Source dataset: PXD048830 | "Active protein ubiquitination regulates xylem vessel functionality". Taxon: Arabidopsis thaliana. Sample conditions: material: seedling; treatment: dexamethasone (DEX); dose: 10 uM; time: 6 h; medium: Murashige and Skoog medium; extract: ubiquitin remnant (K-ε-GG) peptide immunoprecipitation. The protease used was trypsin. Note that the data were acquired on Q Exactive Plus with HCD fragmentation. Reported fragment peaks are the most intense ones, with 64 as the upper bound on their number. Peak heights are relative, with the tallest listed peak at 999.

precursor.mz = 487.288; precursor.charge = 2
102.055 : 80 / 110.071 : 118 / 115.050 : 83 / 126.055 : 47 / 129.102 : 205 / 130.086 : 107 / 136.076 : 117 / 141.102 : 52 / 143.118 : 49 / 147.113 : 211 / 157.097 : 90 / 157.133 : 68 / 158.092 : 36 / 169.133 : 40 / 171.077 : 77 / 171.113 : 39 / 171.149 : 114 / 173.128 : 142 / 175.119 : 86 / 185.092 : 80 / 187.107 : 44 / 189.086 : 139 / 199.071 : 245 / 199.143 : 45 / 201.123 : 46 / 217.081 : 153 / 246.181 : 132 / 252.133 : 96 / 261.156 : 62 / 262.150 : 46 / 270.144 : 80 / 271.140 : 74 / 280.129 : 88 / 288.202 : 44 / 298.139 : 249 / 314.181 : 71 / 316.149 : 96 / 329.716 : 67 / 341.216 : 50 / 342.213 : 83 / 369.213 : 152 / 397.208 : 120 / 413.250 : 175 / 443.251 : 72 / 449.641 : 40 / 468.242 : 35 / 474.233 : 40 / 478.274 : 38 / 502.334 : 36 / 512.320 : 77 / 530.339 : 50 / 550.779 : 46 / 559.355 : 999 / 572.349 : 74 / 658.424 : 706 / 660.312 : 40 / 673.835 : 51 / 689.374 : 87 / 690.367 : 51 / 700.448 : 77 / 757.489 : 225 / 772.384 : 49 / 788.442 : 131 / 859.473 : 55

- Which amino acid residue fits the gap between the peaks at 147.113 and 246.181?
  The observed gap, 99.068, agrees with the residue mass of valine (V), 99.068.

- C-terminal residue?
  Residue: lysine (K).

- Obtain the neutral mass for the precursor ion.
  The expression (m/z − 1.00728) × 2 evaluates to 972.561 Da.

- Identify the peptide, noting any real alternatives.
  ESVVAK(+114.04)VK, very strong, 99%

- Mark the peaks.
  102.055 [a1], 129.102 [y1-18], 130.086 [y1-17], 143.118 [int(VA-28)], 147.113 [y1], 171.113 [int(VA)], 171.149 [int(VV-28)], 187.107 [int(SV)], 189.086 [a2], 199.071 [b2-18], 199.143 [int(VV)], 217.081 [b2], 246.181 [y2], 298.139 [b3-18], 314.181 [int(AK(+114.04))], 316.149 [b3], 329.716 [y5(2+)], 342.213 [int(K(+114.04)V)], 397.208 [b4-18], 413.250 [int(VAK(+114.04))], 468.242 [b5-18], 512.320 [int(VVAK(+114.04))], 559.355 [y4], 658.424 [y5], 757.489 [y6]

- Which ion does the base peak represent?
  m/z 559.355 corresponds to y4, i.e. the last 4 residues (AKVK), charge 1+.